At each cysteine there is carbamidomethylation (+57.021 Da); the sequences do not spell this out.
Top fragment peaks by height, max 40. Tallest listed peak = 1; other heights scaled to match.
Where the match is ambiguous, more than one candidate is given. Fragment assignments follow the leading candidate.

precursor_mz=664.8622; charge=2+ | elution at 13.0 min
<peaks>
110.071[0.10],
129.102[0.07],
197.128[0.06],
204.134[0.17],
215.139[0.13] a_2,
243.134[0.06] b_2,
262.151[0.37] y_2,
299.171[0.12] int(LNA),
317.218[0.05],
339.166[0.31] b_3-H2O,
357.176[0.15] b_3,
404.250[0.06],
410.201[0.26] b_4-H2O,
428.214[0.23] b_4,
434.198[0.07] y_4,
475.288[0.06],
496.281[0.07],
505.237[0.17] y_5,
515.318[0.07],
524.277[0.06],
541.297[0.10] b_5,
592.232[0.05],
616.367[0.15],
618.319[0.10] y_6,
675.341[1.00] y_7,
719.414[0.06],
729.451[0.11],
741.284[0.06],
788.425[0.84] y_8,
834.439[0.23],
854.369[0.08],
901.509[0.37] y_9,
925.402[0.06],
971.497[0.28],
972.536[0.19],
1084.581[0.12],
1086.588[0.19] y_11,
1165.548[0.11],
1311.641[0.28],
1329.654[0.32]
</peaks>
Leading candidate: ELNALIGLAGDSR
ID confidence: firm, 99%
PTMs: none
Molecular formula: C56H97N17O20
Theoretical neutral mass: 1327.7096 Da
Precursor error: +0.2 ppm
Share of listed intensity explained: 61%
Bonds covered: 9 of 12

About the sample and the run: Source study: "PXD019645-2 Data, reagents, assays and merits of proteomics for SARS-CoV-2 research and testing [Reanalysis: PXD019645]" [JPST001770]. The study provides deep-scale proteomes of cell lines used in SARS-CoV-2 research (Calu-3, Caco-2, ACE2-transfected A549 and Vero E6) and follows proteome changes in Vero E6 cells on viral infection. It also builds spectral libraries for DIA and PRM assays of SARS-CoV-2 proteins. Enzyme used for proteolysis: trypsin. MS used: Orbitrap Fusion Lumos.